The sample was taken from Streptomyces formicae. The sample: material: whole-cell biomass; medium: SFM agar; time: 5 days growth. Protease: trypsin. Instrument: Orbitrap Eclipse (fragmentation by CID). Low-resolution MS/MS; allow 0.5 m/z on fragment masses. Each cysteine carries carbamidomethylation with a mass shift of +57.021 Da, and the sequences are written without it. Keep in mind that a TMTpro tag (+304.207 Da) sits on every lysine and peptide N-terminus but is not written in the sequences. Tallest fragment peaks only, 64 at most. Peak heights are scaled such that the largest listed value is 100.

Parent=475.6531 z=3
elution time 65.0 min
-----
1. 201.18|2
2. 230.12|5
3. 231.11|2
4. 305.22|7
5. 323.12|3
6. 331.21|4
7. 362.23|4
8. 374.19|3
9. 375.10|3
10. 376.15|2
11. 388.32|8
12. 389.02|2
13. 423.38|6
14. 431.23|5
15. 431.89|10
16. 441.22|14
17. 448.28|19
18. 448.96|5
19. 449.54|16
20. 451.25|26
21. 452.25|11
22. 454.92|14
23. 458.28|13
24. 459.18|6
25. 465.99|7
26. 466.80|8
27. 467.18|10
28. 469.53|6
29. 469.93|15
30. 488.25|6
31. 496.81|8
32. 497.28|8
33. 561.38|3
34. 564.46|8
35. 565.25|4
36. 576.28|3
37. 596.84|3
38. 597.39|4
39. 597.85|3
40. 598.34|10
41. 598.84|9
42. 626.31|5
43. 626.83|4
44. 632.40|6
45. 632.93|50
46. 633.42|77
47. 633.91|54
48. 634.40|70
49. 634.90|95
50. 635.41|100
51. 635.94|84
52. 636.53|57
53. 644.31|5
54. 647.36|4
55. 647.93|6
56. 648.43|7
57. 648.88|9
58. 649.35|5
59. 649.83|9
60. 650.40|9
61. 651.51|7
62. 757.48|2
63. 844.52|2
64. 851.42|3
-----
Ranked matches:
#1 RISLSLK [99%]
Modifications: only the fixed ones | Precursor mass error: +0.2 ppm | Matched intensity: 15% | Backbone bonds with an ion: 3 of 6 | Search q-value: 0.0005 | Order not fixed by the main ion series: R1-I2, S3-S5
Fragment assignments: a3 (633.42); y1 (451.25); precursor-H2O+++ (469.93); y1 iso1 (452.25); y2 (564.46); b5++ (431.23); y5 (851.42)